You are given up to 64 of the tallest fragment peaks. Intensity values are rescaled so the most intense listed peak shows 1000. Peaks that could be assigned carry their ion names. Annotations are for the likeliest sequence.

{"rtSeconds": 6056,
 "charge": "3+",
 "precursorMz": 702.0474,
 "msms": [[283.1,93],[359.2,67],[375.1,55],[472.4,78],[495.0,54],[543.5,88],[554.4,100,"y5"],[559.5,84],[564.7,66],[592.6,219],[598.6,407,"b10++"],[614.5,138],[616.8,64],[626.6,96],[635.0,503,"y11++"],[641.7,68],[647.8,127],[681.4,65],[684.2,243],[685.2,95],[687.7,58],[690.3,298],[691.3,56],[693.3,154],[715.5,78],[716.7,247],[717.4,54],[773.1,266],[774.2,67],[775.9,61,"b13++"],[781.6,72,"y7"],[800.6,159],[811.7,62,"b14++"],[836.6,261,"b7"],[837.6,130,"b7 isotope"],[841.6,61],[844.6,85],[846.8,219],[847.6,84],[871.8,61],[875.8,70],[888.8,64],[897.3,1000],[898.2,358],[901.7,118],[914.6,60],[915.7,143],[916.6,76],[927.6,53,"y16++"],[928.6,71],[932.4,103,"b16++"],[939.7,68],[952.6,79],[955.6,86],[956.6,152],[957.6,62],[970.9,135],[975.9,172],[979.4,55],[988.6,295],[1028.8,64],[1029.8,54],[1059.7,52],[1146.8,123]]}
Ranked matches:
#1 K(+8.01)NEIETLPFDQNLAQLSK(+8.01), 98%
Chemical formula: C80[13C]12H150N20[15N]4O31; Precursor mass error: +1.0 ppm; Explained intensity: 20%; Bond coverage: 7 of 17; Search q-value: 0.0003; Protein match: Septation ring formation regulator EzrA (ezrA, A6QHQ1); Observed mass: 2103.120 Da; Order not fixed by the main ion series: K1-N2, E3-L7, P8-D10, N12-L13, Q15-L16, S17-K18

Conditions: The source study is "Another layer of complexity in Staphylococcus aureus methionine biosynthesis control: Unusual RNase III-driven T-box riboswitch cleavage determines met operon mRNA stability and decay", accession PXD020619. Material from Staphylococcus aureus subsp. aureus str. Newman was analysed. The digestion used trypsin. Fragmentation method: CID. Low-resolution MS/MS; allow 0.5 m/z on fragment masses.